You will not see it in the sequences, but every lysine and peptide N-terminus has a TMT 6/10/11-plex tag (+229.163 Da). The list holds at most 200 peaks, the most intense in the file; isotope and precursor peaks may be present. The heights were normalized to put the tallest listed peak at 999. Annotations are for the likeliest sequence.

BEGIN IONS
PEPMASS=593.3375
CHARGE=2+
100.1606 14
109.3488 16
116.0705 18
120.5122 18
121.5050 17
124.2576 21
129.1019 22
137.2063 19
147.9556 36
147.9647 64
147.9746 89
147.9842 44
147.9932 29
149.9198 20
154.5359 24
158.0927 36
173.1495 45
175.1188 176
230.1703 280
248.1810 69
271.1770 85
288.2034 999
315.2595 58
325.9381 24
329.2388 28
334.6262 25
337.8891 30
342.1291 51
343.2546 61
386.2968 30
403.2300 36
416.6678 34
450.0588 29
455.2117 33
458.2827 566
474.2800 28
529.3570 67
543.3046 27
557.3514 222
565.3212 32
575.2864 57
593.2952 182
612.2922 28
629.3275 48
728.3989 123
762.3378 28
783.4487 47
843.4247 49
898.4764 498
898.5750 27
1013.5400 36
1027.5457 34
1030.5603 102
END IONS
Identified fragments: 158.09 (y1-NH3+), 175.12 (y1+), 230.17 (cleaved tag), 271.18 (y2-NH3+), 288.20 (y2+), 315.26 (a1+), 342.13 (internal PED), 343.25 (b1+), 403.23 (y3+), 455.21 (internal PEDL), 458.28 (b2+), 529.36 (a3+), 557.35 (b3+), 629.33 (y5+), 728.40 (y6+), 783.45 (b5+), 843.42 (y7+), 898.48 (b6+)
Sequence: LDVPEDLR
Match confidence: 99%
Matched intensity: 72%
Bond coverage: 6 of 7
Species: Canis lupus

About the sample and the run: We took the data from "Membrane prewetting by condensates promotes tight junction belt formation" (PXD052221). Organism(s): Canis lupus familiaris. Recorded for this sample: strain: MDCK-II. Protease: trypsin. Spectra were acquired on Orbitrap Fusion Lumos.